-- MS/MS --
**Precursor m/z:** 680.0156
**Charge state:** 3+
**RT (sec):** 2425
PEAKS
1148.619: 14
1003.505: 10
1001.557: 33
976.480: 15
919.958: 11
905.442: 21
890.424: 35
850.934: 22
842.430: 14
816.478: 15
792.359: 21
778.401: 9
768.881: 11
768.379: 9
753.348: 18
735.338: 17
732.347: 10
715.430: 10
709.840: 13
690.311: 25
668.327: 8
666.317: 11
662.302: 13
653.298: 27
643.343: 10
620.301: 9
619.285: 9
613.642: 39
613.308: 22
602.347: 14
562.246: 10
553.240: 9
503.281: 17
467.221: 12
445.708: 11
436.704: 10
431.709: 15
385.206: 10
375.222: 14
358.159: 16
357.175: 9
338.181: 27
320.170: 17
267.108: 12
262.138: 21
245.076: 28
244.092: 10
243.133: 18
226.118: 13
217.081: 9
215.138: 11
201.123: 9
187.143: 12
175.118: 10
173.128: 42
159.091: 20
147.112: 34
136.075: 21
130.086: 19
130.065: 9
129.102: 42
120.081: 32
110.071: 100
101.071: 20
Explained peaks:
147.112	y1 +K
262.138	y2 +D
375.222	y3 +L
503.281	y4 +Q
602.347	y5 +V
715.430	y6 +L
816.478	y7 +T
1001.557	y9 +GQ
1148.619	y10 +F
643.343	y11²⁺ +H
850.934	y15²⁺
613.308	y16³⁺ +H
201.123	b2 +SL
338.181	b3 +H
467.221	b4 +E
666.317	b6 +QA
753.348	b7 +S
445.708	b8²⁺ +H
662.302	b12²⁺
768.379	b14²⁺ +LV
129.102	y1-H2O
130.086	y1-NH3
320.170	b3-H2O
735.338	b7-H2O
436.704	b8-H2O²⁺
653.298	b12-H2O²⁺
709.840	b13-H2O²⁺
173.128	a2
187.143	internal TL-CO
215.138	internal TL
267.108	internal HE
357.175	internal QLD
101.071	imm. Q
110.071	imm. H
120.081	imm. F
613.642	y16³⁺+i
768.881	b14²⁺+i
Potential peptides: {"SLHEQASHFGQTLVQLDK": "near certain"}
Mods: none
Molecular formula: C89H140N26O29
Calculated mass: 2037.0280 Da
Precursor mass error: -1.5 ppm
Intensity explained: 66%
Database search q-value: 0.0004
Neutral mass: 2037.025 Da
Probably co-isolated: AALEALGSC(cam)LNNK, 2+, precursor 680.85. Ions: b4 385.206, y7 792.359, y8 905.442, y9 976.480

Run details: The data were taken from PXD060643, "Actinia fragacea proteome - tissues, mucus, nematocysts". The sample analysed here came from Actinia fragacea. Conditions of this sample: extract: SDT buffer protein extract, trypsin digest. Enzyme used for proteolysis: trypsin. Spectra from Q Exactive HF, fragmentation method HCD.